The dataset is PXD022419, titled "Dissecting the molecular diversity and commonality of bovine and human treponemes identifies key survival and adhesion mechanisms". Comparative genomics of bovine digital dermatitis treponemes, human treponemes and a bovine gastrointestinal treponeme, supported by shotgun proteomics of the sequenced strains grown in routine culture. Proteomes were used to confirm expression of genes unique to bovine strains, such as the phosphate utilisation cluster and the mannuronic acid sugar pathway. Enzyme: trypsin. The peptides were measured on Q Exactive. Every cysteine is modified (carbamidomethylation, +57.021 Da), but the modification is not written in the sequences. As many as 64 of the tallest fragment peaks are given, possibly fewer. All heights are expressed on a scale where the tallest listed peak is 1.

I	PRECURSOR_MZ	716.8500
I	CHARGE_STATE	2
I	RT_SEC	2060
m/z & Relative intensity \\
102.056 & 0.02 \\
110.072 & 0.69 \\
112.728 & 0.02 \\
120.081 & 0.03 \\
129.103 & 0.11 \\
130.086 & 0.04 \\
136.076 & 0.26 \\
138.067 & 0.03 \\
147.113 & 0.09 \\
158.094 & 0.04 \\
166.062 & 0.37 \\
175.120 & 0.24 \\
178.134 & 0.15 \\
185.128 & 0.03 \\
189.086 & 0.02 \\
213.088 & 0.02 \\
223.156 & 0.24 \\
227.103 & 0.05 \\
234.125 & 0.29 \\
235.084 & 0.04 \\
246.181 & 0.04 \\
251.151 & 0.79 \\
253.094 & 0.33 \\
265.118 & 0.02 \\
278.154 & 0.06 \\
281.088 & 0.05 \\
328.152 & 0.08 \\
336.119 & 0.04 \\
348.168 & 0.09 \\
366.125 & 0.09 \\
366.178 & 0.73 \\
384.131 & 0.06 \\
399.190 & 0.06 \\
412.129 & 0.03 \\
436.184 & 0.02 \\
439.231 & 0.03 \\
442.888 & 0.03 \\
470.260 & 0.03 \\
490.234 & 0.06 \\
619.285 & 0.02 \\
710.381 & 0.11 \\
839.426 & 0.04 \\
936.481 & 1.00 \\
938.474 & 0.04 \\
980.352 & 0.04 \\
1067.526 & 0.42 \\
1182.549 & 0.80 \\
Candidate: LHDMPETAVYTR
P(correct): 0.99
Could also be: none
PTMs: none
Precursor mass error: +2.6 ppm
Intensity explained: 77%
Backbone bonds with an ion: 7 of 11
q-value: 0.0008
Protein: ABC3 transporter permease C-terminal domain-containing protein (HMPREF9195_02080, A0AA87NKJ6)
Position in protein: 103-114
Observed mass: 1431.685 Da
Order not fixed by the main ion series: L1-H2, T7-V9, Y10-T11
Fragment matches: 936.481 -> y8+, 1182.549 -> y10+, 251.151 -> b2+, 366.178 -> b3+, 110.072 -> Imm-H, 1067.526 -> y9+, 253.094 -> internal HD, 136.076 -> Imm-Y, 175.120 -> y1+, 223.156 -> a2+, 710.381 -> y6+, 348.168 -> b3-H2O+, 328.152 -> internal PET, 399.190 -> internal PETA, 384.131 -> internal HDM, 227.103 -> internal PE, 158.094 -> y1-NH3+, 839.426 -> y7+, 439.231 -> y3+, 265.118 -> internal YT, 102.056 -> Imm-E